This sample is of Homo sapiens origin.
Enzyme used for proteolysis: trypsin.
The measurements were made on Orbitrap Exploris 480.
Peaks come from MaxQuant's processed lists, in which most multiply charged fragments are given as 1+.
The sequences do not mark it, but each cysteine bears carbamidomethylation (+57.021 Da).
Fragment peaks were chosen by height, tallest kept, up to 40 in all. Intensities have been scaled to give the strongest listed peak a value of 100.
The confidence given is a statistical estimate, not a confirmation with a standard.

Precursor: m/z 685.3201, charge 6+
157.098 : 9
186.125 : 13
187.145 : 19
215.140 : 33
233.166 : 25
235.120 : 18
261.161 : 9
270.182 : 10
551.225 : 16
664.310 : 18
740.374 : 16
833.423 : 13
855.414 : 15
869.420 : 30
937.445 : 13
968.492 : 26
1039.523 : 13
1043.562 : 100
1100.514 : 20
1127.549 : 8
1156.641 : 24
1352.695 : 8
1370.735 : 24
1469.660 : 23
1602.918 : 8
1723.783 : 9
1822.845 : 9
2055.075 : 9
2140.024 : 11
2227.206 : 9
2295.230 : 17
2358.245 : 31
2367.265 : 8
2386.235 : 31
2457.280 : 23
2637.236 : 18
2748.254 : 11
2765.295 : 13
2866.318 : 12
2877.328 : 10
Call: IFPHLCSLCNVECSHLKDWIQHQNTSTHIESCR
How sure: 90%
Modified residues: only the fixed ones
Molecular formula: C174H268N54O54S4
Calculated mass: 4105.8768 Da
Cleavages seen: 8 of 32
Neutral mass: 4105.877 Da
Order taken from the database: I1-F2, P3-S7, C9-E12, C13-L16, K17-Q21, H22-H28, E30-R33
Fragment matches:
b8: 968.492
a2: 233.166
y12: 1469.660
y5: 664.310
y21: 2637.236
y4: 551.225
b7: 855.414
y22-H2O: 2748.254
y17: 2140.024
b2: 261.161